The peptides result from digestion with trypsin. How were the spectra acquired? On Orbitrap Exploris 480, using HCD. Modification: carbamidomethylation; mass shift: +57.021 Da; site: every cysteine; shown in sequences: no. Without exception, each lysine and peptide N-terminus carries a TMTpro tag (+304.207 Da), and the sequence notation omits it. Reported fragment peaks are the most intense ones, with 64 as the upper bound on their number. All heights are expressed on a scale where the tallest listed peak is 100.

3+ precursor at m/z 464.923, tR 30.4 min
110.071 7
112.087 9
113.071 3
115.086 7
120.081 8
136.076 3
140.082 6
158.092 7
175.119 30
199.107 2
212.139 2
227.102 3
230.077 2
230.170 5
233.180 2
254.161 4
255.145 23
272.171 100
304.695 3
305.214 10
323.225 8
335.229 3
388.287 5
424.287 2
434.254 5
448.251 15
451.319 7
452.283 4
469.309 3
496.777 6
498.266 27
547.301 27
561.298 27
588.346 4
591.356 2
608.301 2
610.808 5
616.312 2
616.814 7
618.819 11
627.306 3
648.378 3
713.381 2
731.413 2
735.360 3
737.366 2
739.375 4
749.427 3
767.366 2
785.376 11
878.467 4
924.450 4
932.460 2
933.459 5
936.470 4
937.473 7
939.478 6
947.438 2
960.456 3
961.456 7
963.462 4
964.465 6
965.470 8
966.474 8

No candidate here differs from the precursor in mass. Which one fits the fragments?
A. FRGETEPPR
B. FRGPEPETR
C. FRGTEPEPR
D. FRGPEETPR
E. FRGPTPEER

The peptide is FRGTEPEPR (C).

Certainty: 99%
Assigned peaks: 112.087: immonium R-NH3 | 120.081: immonium F | 158.092: y1-NH3 | 175.119: y1 | 199.107: internal-EP-CO | 227.102: internal-EP | 254.161: y2-H2O | 255.145: y2-NH3 | 272.171: y2 | 304.695: b2²⁺ | 305.214: intact tag | 424.287: a1 | 448.251: b5²⁺ | 452.283: b1 | 496.777: b6²⁺ | 498.266: y4 | 561.298: b7²⁺ | 591.356: b2-NH3 | 627.306: y5 | 648.378: b3-NH3 | 749.427: b4-NH3 | 767.366: y7-H2O | 785.376: y7 | 878.467: b5-NH3 | 924.450: y8-NH3